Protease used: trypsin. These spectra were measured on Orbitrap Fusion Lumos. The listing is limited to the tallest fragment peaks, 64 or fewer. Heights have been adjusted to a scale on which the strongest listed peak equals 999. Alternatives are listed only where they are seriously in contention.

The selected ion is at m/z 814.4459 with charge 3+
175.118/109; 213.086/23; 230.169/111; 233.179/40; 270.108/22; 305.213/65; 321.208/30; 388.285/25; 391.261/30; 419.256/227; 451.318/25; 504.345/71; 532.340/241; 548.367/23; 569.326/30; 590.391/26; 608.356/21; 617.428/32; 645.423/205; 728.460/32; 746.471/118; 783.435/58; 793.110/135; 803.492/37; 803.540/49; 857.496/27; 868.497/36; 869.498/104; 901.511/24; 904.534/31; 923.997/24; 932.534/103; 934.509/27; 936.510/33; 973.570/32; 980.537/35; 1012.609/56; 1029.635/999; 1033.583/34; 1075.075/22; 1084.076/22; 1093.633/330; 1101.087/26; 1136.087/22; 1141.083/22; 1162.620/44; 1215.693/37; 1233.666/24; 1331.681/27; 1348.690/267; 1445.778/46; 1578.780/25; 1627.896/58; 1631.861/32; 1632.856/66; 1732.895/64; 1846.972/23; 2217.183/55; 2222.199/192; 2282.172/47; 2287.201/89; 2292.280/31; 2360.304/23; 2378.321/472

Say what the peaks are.
175.118 -> y1, 1093.633 -> y6, 419.256 -> b1, 532.340 -> b2, 645.423 -> b3, 746.471 -> b4, 803.492 -> b5, 932.534 -> b6, 1033.583 -> b7, 1162.620 -> b8, 1233.666 -> b9, 1348.690 -> b10, 590.391 -> y2-NH3, 803.540 -> y4-CH4SO, 1029.635 -> y6-CH4SO, 1215.693 -> y8-CH4SO, 1631.861 -> y12-CH4SO, 1732.895 -> y13-CH4SO, 728.460 -> b4-H2O, 391.261 -> a1, 504.345 -> a2, 617.428 -> a3, 904.534 -> a6, 793.110 -> prec-CH4SO+++, 305.213 -> cleaved tag

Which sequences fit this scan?
[+304.2071]-NLLTGETEADPEM[+15.9949]IK[+304.2071]R
Estimated probability: 0.99

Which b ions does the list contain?
b1, b2, b3, b4, b5, b6, b7, b8, b9 and b10.

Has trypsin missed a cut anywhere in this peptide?
1, C-terminal to K15.

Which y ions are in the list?
y1 and y6.